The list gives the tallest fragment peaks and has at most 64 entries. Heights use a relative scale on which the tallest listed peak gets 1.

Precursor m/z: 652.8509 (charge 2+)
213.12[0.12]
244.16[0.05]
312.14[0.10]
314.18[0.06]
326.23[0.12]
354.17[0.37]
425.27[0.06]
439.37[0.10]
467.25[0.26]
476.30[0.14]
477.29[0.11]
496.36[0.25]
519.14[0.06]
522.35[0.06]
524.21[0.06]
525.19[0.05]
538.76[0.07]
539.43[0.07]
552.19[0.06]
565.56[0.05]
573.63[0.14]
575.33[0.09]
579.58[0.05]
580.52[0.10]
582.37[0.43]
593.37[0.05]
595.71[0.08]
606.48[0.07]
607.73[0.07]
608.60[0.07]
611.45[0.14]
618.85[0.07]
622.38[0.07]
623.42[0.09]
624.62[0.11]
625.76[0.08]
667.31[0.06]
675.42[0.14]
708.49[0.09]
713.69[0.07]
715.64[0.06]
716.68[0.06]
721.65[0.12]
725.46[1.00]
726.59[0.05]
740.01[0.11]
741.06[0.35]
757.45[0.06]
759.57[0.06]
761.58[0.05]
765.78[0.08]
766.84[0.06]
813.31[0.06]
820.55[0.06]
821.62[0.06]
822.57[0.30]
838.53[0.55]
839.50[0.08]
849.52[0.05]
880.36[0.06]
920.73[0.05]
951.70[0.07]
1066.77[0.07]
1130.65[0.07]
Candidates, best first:
1. [+27.9949]-LPDLINDALHR: good, 90%
Error: -0.9 ppm | Bond coverage: 10 of 10 | Observed mass: 1303.687 Da
Marked peaks: y6 725.46, y7 838.53, y10++ 582.37, b3 354.17, b4 467.25, y4 496.36, y8++ 476.30, y10-H2O++ 573.63, y5 611.45, a3 326.23, b5 580.52, y2 312.14, a4 439.37, y6-NH3 708.49, y7 13C 839.50, y8 951.70, b10 1130.65, y9 1066.77, y3 425.27, b8 880.36, y7-H2O 820.55, y5-H2O 593.37, y6 13C 726.59

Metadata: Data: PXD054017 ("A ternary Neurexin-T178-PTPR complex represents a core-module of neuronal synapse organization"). Species in the dataset: Mus musculus and Rattus norvegicus. Sample details: material: brain membrane fraction; treatment: affinity purification with anti-NRX3; method: Orbitrap Elite, CID top10. Enzyme: trypsin. Note that fragmentation was by CID. Fragments were measured at unit resolution, so match them within 0.5 m/z.